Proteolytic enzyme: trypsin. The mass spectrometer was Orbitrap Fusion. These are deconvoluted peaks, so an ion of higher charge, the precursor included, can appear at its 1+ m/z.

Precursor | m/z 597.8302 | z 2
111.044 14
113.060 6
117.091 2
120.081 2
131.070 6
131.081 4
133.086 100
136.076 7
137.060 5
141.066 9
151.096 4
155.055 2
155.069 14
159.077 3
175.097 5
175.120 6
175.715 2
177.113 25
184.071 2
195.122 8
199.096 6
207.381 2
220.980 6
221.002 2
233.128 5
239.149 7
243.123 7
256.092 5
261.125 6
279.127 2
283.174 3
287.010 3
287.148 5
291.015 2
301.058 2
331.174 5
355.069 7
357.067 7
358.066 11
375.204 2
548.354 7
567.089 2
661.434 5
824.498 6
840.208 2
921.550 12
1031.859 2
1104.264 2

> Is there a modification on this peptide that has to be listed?
No, none to report.

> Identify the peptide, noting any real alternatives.
GTDPYLFLLR
Estimated confidence: almost certain, 99%

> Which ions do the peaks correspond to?
Imm-F	120.081
a2+	131.081
Imm-Y	136.076
b2-H2O+	141.066
b2+	159.077
y1+	175.120
b3-H2O+	256.092
y4+	548.354
y5+	661.434
y6+	824.498
y7+	921.550